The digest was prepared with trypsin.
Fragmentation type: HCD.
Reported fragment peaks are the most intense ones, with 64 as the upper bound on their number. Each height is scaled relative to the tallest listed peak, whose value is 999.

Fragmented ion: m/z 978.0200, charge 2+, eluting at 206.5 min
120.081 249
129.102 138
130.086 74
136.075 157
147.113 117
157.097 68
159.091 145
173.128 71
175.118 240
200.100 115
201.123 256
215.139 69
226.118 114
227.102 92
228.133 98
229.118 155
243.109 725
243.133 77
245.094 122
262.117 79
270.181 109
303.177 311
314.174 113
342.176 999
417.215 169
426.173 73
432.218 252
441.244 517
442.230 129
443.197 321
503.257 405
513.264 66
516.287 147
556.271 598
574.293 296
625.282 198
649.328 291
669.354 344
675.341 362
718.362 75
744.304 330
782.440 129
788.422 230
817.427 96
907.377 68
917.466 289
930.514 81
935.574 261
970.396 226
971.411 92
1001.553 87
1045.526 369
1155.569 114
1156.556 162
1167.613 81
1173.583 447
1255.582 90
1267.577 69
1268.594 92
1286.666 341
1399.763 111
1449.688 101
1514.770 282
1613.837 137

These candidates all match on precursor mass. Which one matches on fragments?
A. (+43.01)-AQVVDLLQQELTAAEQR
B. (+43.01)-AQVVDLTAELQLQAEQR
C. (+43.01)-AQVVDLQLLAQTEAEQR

Option: A; peptide: (+43.01)-AQVVDLLQQELTAAEQR.

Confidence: 90%
Interpreted peaks: 175.118 y1, 201.123 internal-DL-CO, 215.139 internal-LT, 228.133 internal-QV, 229.118 internal-DL, 243.109 b2, 243.133 internal-EL, 303.177 y2, 342.176 b3, 432.218 y3, 441.244 b4, 442.230 internal-QVVD, 503.257 y4, 556.271 b5, 574.293 y5, 669.354 b6, 675.341 y6, 782.440 b7, 788.422 y7, 917.466 y8, 1045.526 y9, 1155.569 y10-H2O, 1156.556 y10-NH3, 1173.583 y10, 1286.666 y11, 1399.763 y12, 1514.770 y13, 1613.837 y14